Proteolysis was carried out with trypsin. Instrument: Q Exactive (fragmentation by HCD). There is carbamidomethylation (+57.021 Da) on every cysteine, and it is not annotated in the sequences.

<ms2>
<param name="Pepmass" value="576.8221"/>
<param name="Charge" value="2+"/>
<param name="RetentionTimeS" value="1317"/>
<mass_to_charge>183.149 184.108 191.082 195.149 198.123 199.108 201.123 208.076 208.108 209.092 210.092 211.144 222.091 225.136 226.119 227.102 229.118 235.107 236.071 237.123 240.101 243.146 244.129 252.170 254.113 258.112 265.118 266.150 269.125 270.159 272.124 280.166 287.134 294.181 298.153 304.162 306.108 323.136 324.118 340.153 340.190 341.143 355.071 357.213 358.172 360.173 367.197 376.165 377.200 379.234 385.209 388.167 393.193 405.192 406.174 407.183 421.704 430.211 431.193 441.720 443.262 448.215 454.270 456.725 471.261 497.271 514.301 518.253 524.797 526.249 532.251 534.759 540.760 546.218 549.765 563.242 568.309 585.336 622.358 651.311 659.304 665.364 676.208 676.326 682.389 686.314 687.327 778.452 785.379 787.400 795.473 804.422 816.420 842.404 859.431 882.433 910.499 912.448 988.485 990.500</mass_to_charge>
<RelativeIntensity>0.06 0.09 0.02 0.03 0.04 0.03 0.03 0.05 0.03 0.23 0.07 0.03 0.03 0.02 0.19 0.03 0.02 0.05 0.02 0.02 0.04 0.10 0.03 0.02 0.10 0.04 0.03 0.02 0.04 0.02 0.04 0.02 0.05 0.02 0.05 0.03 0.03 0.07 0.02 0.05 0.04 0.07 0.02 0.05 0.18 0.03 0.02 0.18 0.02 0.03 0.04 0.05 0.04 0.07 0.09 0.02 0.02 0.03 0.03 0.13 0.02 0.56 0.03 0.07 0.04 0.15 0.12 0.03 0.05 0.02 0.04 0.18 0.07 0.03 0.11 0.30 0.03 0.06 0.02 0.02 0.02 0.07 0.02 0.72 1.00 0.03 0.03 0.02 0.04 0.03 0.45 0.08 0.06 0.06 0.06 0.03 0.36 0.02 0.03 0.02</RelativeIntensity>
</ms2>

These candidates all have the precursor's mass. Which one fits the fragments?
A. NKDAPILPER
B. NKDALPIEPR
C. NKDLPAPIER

Answer: C (NKDLPAPIER).

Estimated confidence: very strong
Annotated peaks:
225.136,b2-H2O
226.119,b2-NH3
243.146,b2
266.150,int. PAP
287.134,y2-NH3
304.162,y2
341.143,b3-NH3
357.213,int. KDL
358.172,b3
379.234,int. LPAP
443.262,a4
454.270,int. KDLP
471.261,b4
497.271,y4-NH3
514.301,y4
568.309,b5
585.336,y5
665.364,y6-NH3
682.389,y6
778.452,y7-NH3
795.473,y7
910.499,y8